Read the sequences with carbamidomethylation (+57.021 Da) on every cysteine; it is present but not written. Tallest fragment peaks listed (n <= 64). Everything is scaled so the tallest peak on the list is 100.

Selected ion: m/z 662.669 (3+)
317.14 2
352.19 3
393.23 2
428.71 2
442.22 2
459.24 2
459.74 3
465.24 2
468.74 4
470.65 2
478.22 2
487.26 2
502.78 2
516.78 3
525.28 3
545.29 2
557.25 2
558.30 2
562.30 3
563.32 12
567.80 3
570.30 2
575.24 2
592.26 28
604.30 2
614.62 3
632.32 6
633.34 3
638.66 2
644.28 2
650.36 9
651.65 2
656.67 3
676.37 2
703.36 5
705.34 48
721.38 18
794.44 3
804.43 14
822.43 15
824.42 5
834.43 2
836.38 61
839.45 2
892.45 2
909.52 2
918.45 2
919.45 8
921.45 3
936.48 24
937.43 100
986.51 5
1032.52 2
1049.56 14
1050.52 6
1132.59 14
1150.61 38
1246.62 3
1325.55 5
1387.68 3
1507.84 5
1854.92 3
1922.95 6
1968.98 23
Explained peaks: 478.22 (y4), 592.26 (y5), 705.34 (y6), 836.38 (y7), 937.43 (y8), 1050.52 (y9), 563.32 (b5), 650.36 (b6), 721.38 (b7), 822.43 (b8), 936.48 (b9), 468.74 (b9²⁺), 1049.56 (b10), 525.28 (b10²⁺), 1150.61 (b11), 352.19 (b7-H2O²⁺), 804.43 (b8-H2O), 919.45 (b9-NH3), 459.74 (b9-H2O²⁺), 1032.52 (b10-NH3), 516.78 (b10-NH3²⁺), 1132.59 (b11-H2O), 632.32 (b12-H2O²⁺), 794.44 (a8), 656.67 (prec-H2O³⁺)
Top candidate: KSTFVSATNITMLNDSEK, 99%
Mods: none
Formula: C84H140N22O31S
Share of listed intensity explained: 77%
Backbone bonds with an ion: 10 of 17
Protein's organism: Flavobacterium johnsoniae
Observed mass: 1984.985 Da

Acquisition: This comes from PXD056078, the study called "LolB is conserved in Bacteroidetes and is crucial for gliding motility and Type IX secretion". Organism(s): Flavobacterium johnsoniae. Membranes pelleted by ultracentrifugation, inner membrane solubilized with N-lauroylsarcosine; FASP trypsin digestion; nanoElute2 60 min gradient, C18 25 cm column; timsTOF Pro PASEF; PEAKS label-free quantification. The protease used was trypsin. Instrument | timsTOF Pro.